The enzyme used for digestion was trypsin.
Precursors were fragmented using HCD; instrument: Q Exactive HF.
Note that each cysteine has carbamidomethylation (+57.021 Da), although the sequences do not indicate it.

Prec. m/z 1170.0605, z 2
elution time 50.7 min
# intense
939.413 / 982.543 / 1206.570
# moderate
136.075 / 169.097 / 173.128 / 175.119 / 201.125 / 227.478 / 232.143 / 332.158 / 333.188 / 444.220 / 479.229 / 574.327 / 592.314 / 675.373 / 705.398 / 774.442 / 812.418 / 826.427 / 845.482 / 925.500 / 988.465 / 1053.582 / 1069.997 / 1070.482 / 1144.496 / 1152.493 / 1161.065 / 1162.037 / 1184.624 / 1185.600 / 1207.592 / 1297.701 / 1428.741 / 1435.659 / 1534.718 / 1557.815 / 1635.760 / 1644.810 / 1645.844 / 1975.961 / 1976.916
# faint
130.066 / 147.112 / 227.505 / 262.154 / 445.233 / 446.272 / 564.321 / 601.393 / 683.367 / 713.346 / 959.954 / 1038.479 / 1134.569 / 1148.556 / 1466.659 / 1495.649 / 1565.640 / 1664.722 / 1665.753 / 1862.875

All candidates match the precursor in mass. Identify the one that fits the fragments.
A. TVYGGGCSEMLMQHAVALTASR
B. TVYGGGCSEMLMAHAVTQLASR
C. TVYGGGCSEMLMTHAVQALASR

Answer: B (TVYGGGCSEMLMAHAVTQLASR). Matched b and y ion counts: 13 for A, 21 for B and 14 for C.

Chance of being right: 90%
Marked peaks:
136.075	immonium Y
173.128	a2
175.119	y1
201.125	b2
262.154	y2
333.188	y3
446.272	y4
574.327	y5
675.373	y6
774.442	y7
845.482	y8
959.954	y18 2+
982.543	y9
988.465	y19 2+
1053.582	y10
1069.997	y20 2+
1161.065	parent-H2O 2+
1184.624	y11
1297.701	y12
1428.741	y13
1557.815	y14
1565.640	b15
1644.810	y15
1664.722	b16